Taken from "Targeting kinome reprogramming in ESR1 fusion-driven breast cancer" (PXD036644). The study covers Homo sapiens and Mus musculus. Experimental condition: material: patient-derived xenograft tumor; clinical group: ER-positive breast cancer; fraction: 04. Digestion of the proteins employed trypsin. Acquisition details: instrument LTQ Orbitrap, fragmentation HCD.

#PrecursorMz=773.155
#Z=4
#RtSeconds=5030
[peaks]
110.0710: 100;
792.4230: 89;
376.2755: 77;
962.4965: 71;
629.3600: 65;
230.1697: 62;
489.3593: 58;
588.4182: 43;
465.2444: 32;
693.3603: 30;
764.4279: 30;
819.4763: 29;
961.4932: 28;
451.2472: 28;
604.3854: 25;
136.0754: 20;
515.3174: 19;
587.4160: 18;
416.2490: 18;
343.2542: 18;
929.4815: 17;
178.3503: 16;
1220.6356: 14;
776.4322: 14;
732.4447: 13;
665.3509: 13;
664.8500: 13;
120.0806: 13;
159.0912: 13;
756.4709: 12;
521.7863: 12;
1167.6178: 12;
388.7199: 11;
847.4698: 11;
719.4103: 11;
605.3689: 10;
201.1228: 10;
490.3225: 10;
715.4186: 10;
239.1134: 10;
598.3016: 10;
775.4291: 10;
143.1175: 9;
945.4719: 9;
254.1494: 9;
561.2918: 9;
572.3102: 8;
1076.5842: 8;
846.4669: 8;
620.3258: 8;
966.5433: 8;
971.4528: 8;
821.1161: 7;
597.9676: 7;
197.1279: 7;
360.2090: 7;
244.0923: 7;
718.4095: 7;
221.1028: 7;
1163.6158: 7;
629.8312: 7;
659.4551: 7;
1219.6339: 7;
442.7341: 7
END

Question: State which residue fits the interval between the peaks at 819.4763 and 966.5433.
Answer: Observed 147.0670, residue mass 147.0684, matched to phenylalanine (F).

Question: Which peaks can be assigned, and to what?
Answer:
- immonium H, 110.0710
- immonium F, 120.0806
- immonium Y, 136.0754
- immonium W, 159.0912
- int(IS), 201.1228
- int(HT-18), 221.1028
- whole tag, 230.1697
- int(HT), 239.1134
- int(QD), 244.0923
- y1, 376.2755
- b1, 416.2490
- b5^2+, 465.2444
- y2, 489.3593
- b2, 515.3174
- b6^2+, 521.7863
- b7^2+, 572.3102
- y3, 604.3854
- b8-18^2+, 620.3258
- b3, 629.3600
- b9^2+, 664.8500
- b9^2+ iso1, 665.3509
- b10^2+, 693.3603
- y4-17, 715.4186
- y4, 732.4447
- a4, 764.4279
- b4, 792.4230
- y5, 819.4763
- b5, 929.4815
- y6, 966.5433
- y8, 1167.6178

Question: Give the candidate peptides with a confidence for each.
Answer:
* [TMT6plex]-WVNYHLTNAGWHTISNFSQDIK[TMT6plex], 0.99

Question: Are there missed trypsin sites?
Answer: No site was missed.

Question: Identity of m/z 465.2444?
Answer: The m/z 465.2444 peak is b5^2+, meaning the first 5 residues (WVNYH), charge 2+.

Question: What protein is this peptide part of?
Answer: Plastin-1 (PLS1, Q14651, Homo sapiens), residues 275 to 296.

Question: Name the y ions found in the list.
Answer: y1, y2, y3, y4, y5, y6 and y8.